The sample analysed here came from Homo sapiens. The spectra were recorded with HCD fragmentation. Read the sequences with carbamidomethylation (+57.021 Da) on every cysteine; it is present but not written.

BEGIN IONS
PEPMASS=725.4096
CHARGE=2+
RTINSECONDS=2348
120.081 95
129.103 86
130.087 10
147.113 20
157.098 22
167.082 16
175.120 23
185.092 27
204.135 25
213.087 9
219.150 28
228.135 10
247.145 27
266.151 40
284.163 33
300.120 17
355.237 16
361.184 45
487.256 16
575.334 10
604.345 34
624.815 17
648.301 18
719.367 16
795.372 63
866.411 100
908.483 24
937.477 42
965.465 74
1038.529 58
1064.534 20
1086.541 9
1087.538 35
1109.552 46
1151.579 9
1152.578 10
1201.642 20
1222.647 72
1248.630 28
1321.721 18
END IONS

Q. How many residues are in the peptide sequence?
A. It contains 14 residues.

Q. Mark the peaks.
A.
120.081	immonium F
1222.647	y12
1038.529	y10
1109.552	y11
937.477	y9
604.345	y6
175.120	y1
1201.642	b12-NH3
1321.721	y13
719.367	y7
228.135	internal LGG

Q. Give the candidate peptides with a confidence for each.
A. KVLATAFDTTLGGR (99%)

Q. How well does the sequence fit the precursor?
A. Calc. m/z 725.4066, error +4.1 ppm.

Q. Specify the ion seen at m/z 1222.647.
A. The peak at m/z 1222.647 is the ion y12, which here means the last 12 residues (LATAFDTTLGGR), charge 1+.

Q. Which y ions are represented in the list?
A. y1, y6, y7, y9, y10, y11, y12 and y13.

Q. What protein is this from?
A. Heat shock 70 kDa protein 4 (HSPA4, P34932), residues 221 to 234.